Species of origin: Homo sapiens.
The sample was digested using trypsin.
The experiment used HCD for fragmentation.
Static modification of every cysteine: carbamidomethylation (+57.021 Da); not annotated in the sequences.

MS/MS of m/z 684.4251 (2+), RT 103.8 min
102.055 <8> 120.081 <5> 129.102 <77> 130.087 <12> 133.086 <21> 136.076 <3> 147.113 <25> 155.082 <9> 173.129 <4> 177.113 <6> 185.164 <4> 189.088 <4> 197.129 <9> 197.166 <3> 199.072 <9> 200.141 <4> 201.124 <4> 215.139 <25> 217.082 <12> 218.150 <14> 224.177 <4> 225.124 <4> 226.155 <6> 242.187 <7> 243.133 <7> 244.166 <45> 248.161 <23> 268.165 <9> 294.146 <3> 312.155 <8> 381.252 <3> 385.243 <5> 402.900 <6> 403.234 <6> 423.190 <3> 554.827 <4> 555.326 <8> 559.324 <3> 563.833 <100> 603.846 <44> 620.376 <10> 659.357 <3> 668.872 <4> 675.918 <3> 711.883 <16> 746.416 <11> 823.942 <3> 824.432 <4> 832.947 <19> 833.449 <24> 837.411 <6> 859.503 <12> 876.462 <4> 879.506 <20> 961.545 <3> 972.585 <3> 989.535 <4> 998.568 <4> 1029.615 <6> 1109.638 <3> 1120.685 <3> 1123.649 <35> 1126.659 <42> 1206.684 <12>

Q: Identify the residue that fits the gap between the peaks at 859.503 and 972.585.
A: The interval measures 113.082 and matches leucine or isoleucine (L/I), residue mass 113.084.

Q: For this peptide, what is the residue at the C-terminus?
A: Residue: lysine (K).

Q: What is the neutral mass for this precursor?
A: Neutral mass = 2 × (m/z − 1.00728) = 1366.836 Da.

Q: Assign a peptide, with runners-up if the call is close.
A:
#1 KLPGIIGRIGDTK (prob. 99%)

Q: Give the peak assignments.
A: {"y1": 147.113, "y2": 248.161, "y7": 746.416, "y8": 859.503, "y9": 972.585, "y10": 1029.615, "y11": 1126.659, "y11^2+": 563.833, "y12^2+": 620.376, "b2": 242.187, "b11": 1120.685, "y1-H2O": 129.102, "y1-NH3": 130.087, "y11-NH3": 1109.638, "y11-H2O^2+": 554.827, "y11-NH3^2+": 555.326, "b2-H2O": 224.177, "internal-LPG": 268.165, "internal-LPGI": 381.252}

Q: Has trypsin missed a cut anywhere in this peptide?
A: After K1 and R8; 2 in total.